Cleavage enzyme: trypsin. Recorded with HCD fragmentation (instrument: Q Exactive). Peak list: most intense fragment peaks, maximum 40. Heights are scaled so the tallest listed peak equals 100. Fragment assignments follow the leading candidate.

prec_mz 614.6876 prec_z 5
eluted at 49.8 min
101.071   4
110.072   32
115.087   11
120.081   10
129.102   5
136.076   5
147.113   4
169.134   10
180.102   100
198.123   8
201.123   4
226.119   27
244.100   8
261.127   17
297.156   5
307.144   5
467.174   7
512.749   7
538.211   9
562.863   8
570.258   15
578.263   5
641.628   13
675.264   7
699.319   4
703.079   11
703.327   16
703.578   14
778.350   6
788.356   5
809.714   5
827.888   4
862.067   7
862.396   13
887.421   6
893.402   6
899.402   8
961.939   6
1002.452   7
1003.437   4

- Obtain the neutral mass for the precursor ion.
  Take the m/z, subtract 1.00728, multiply what remains by 5, and you get 3068.402 Da.

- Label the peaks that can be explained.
  y1 +K (147.113), y2 +C(+57.02) (307.144), y3 +C(+57.02) (467.174), y4 +A (538.211), y5 +H (675.264), y6 +L (788.356), y7 +V (887.421), y8 +D (1002.452), y9++ +H (570.258), y13++ (778.350), y14++ +V (827.888), y15++ +M (893.402), y16++ +H (961.939), y16+++ (641.628), y22+++ (862.067), b2 +IM(+15.99) (261.127), y1-H2O (129.102), b12-H2O++ (699.319), PQA internal (297.156), immonium Q (101.071), immonium H (110.072), immonium F (120.081), y22+++ iso1 (862.396)

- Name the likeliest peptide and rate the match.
  IM(+15.99)PQASFDQLHMVSETVHDVLHAC(+57.02)C(+57.02)K
Reliability: 0.99

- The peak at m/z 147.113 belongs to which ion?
  Peak at m/z 147.113, assigned y1: the last residue (K), charge 1+.

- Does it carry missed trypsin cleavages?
  No, none.

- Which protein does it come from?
  Albumin 1 (alb1, P21848), residues 436 to 461 (not unique: other genes encoding it, 1).

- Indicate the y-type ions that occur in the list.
  y1, y2, y3, y4, y5, y6, y7, y8, y9, y13, y14, y15, y16 and y22.